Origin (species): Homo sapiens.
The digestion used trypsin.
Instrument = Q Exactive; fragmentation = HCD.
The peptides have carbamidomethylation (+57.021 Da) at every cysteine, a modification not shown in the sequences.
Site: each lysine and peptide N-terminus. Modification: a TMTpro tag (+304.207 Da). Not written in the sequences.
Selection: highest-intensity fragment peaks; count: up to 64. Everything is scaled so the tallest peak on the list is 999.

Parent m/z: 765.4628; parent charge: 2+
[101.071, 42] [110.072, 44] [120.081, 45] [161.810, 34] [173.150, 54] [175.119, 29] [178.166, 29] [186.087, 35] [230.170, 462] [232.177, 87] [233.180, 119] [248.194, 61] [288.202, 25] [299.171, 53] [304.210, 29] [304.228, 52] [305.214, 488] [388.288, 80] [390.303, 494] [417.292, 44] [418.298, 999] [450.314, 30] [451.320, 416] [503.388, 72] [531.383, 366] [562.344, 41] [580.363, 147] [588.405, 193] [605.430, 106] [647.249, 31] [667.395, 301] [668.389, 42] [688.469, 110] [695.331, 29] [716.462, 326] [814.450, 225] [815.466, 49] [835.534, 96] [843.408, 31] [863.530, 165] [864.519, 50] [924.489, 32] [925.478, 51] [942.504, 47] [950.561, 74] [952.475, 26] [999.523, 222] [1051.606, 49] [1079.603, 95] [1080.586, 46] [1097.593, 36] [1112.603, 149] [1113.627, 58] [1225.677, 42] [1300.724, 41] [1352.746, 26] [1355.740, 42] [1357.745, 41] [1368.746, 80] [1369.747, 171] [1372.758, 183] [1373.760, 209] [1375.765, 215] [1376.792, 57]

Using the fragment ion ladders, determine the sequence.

Taking the precursor at m/z 765.4628 with its charge of 2+, we get a neutral mass of 1528.911 Da.

y ions: C-terminus first, starting mass water plus a proton (19.018):
y1 451.320: +432.302 = K(+304.21)
y2 580.363: +129.043 = E
y3 667.395: +87.032 = S
Gap between the last y ion and the whole peptide (MH+): 862.52 = a gap of unknown composition

The b-ion series, read from the N-terminus, with a start of 1.007 (one proton):
b1 418.298: +417.291 = L/I with the terminal +304.21
b2 531.383: +113.085 = L/I
b3 588.405: +57.022 = G
b4 716.462: +128.057 = Q
b5 863.530: +147.068 = F
b6 950.561: +87.031 = S
b7 1079.603: +129.042 = E
Mass difference, last b ion to MH+ minus H2O: 432.30 = K(+304.21)

The peptide assignment is LLGQFSEK, for which the calculated mass is 1528.911 Da. The mass differences alone cannot distinguish L from I.

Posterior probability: 99%
Fragment ions:
418.298 → b1
390.303 → a1
305.214 → tag ion
451.320 → y1
531.383 → b2
716.462 → b4
667.395 → y3
588.405 → b3
863.530 → b5
580.363 → y2
688.469 → a4
835.534 → a5
1079.603 → b7
950.561 → b6
503.388 → a2
299.171 → int(LGQ)
1051.606 → a7
120.081 → imm. F
101.071 → imm. Q
186.087 → int(GQ)